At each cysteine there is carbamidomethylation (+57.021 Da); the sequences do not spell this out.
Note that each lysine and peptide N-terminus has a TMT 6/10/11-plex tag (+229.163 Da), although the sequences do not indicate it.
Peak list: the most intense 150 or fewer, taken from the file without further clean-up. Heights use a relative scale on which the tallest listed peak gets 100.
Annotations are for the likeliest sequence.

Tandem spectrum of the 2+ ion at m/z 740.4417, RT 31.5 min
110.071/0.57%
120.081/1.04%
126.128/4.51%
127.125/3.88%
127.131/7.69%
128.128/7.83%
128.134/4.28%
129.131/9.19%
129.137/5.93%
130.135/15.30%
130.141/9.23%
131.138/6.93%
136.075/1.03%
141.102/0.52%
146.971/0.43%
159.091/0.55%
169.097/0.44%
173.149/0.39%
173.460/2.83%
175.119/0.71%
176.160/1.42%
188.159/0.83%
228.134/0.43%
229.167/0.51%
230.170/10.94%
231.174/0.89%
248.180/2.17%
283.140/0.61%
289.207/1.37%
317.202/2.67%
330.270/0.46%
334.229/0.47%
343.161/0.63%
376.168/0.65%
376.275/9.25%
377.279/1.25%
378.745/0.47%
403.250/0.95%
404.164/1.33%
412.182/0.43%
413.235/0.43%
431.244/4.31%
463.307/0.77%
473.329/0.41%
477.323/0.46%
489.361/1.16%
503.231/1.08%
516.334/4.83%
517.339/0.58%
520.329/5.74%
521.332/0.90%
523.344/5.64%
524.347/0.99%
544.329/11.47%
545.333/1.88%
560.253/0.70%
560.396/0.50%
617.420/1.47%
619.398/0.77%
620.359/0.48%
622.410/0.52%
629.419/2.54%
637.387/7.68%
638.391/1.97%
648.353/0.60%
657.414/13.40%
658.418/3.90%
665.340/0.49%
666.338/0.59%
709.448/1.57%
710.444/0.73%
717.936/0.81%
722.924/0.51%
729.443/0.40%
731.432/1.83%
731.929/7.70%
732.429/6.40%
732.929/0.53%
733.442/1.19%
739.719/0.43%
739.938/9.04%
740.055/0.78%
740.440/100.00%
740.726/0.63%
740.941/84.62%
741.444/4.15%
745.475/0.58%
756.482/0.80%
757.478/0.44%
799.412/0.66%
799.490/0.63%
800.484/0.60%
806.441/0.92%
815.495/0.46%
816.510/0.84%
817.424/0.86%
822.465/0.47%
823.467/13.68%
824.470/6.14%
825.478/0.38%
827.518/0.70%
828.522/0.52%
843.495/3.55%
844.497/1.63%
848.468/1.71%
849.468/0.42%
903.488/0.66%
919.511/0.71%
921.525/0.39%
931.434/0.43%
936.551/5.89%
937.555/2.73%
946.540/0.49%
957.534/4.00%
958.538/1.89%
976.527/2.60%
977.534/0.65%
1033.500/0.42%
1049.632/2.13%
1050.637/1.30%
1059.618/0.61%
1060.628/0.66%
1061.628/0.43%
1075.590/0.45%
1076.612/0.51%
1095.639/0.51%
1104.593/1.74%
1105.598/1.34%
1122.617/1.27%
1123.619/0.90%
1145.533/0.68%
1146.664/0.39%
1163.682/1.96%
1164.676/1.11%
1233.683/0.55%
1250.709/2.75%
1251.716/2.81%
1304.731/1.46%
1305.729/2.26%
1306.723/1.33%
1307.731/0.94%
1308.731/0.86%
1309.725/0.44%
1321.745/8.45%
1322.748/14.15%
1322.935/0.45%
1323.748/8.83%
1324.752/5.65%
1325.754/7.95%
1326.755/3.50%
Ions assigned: 376.275 y1 +K, 523.344 y2 +F, 637.387 y3 +N, 823.467 y4 +W, 936.551 y5 +I, 1049.632 y6 +L, 1163.682 y7 +N, 317.202 b1 +S, 431.244 b2 +N, 544.329 b3 +L, 657.414 b4 +I, 843.495 b5 +W, 957.534 b6 +N, 1104.593 b7 +F, 620.359 y3-NH3, 806.441 y4-NH3, 413.235 b2-H2O, 289.207 a1, 403.250 a2, 516.334 a3, 629.419 a4, 815.495 a5, 1076.612 a7, 731.432 parent-H2O²⁺, 731.929 parent-NH3²⁺, 740.440 parent²⁺, 228.134 int. NL, 120.081 imm. F, 159.091 imm. W, 230.170 tag ion, 126.128 reporter, 127.125 reporter, 127.131 reporter, 128.128 reporter, 128.134 reporter, 129.131 reporter, 129.137 reporter, 130.135 reporter, 130.141 reporter, 131.138 reporter, 231.174 tag ion isotope, 377.279 y1 isotope, 517.339 a3 isotope, 524.347 y2 isotope, 545.333 b3 isotope, 638.391 y3 isotope, 658.418 b4 isotope, 732.429 parent-NH3²⁺ isotope, 732.929 parent-NH3²⁺ 2nd isotope, 740.941 parent²⁺ isotope, 741.444 parent²⁺ 2nd isotope, 824.470 y4 isotope, 825.478 y4 2nd isotope, 844.497 b5 isotope, 937.555 y5 isotope, 958.538 b6 isotope, 1050.637 y6 isotope, 1105.598 b7 isotope, 1164.676 y7 isotope
Ranked matches:
#1 SNLIWNFK (confidence 0.99)
PTMs: only the fixed ones
Intensity explained: 76%
Bonds covered: 7 of 7
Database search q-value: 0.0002
Protein: DnaJ homolog subfamily C member 13 (DNAJC13, O75165)
Protein's organism: Homo sapiens
Observed mass: 1478.869 Da
Order taken from the database: none

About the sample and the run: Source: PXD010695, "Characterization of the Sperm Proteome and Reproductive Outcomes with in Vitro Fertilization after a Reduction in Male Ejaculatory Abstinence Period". The analysed material came from Homo sapiens. Sample details: material: sperm from semen; clinical group: normal. For digestion, trypsin was used. Mass spectrometer: Orbitrap Fusion. Fragmentation method: HCD.